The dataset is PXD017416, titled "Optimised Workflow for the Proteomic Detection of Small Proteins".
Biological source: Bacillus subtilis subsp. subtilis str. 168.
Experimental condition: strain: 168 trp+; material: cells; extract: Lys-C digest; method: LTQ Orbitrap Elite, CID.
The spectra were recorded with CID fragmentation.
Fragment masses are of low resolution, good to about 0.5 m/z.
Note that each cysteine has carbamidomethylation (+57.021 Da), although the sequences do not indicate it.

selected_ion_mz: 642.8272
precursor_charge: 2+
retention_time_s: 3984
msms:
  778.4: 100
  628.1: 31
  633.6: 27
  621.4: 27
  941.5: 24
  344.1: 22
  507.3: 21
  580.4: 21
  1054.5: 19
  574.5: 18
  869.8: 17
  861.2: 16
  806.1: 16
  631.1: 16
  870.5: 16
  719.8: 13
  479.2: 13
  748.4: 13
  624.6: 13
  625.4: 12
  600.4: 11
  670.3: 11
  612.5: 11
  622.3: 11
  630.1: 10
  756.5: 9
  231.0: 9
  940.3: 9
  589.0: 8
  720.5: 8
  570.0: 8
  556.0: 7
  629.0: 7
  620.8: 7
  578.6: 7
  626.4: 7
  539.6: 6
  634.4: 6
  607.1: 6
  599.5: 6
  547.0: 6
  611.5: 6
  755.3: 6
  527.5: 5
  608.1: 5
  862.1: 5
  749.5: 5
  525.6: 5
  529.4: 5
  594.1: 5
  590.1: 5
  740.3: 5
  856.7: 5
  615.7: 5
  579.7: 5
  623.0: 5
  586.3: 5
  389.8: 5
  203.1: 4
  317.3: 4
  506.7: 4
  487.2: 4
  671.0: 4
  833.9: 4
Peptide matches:
1. TELYPESK[Carbamyl]FK, less likely, 35%
Annotated peaks: 778.4 = y(6) | 389.8 = y(6) 2+ | 941.5 = y(7) +Y | 1054.5 = y(8) +L | 231.0 = b(2) +TE | 344.1 = b(3) +L | 507.3 = b(4) +Y | 586.3 = b(5)-H2O | 203.1 = a(2) | 479.2 = a(4)